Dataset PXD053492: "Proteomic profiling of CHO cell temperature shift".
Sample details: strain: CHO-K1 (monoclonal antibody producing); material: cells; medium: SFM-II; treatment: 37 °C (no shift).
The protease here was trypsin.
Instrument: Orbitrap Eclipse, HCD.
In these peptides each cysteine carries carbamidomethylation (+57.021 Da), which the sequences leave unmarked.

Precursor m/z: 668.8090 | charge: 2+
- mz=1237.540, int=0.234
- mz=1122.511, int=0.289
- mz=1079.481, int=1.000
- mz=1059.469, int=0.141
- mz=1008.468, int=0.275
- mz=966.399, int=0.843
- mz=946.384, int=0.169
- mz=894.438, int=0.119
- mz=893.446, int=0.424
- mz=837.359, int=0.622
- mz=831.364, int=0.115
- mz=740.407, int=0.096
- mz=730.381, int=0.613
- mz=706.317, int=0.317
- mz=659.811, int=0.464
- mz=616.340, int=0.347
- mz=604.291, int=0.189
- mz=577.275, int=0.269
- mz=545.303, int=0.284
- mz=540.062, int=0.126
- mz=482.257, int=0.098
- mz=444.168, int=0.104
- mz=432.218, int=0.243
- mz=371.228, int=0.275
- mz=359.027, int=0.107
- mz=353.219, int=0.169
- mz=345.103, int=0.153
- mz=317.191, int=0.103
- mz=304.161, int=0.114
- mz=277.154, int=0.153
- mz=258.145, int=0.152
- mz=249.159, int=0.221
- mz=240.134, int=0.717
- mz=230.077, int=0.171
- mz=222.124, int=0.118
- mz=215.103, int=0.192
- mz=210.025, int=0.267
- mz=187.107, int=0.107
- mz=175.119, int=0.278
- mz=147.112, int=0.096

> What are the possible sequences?
VDNDYNALQER - 0.99

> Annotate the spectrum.
y1 = 175.12, y2 = 304.16, y3 = 432.22, y4 = 545.30, y5 = 616.34, y6 = 730.38, y7 = 893.45, y8 = 1008.47, y9 = 1122.51, y10 = 1237.54, b2 = 215.10, b4 = 444.17, a2 = 187.11, int. DND = 345.10
Further peaks fit a co-eluting peptide: EKLEMEMEAAR, charge 2, m/z 668.81; its peaks: b2 = 258.15, y3 = 317.19, b3 = 371.23, y5 = 577.28, y6 = 706.32, y7 = 837.36, y8 = 966.40, y9 = 1079.48